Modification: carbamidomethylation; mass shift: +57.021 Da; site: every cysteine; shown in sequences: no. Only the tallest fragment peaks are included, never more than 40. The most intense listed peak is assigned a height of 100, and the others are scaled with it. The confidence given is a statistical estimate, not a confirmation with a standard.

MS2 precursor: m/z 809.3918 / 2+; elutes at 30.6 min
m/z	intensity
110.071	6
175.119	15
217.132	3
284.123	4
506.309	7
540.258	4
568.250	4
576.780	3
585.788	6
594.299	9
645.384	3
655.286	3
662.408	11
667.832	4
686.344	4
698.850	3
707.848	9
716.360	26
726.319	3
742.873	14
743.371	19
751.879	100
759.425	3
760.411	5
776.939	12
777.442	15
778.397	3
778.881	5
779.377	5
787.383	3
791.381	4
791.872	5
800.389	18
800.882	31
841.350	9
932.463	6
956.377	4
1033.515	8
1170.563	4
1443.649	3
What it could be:
#1 DAPFHTGDDRFLAR (confidence 99%)
Molecular formula: C71H104N22O22
Mass error: -0.3 ppm
Explained intensity: 88%
Observed mass: 1616.769 Da
Annotated peaks: 110.071 is Imm-H; 175.119 is y1; 284.123 is b3; 506.309 is y4; 540.258 is a5; 568.250 is b5; 585.788 is y10-NH3 2+; 594.299 is y10 2+; 645.384 is y5-NH3; 655.286 is internal PFHTGD; 662.408 is y5; 667.832 is y11 2+; 707.848 is y12-NH3 2+; 716.360 is y12 2+; 726.319 is b7; 742.873 is y13-H2O 2+; 743.371 is y13-NH3 2+; 751.879 is y13 2+; 759.425 is y6-H2O; 760.411 is y6-NH3; 777.442 is y6; 800.389 is parent-H2O 2+; 800.882 is parent-NH3 2+; 841.350 is b8; 932.463 is y8-NH3; 956.377 is b9; 1033.515 is y9-NH3; 1170.563 is y10-NH3; 1443.649 is b13

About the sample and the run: Sample conditions: run type: standard. The experiment used HCD for fragmentation. These are synthetic peptides, not a digest.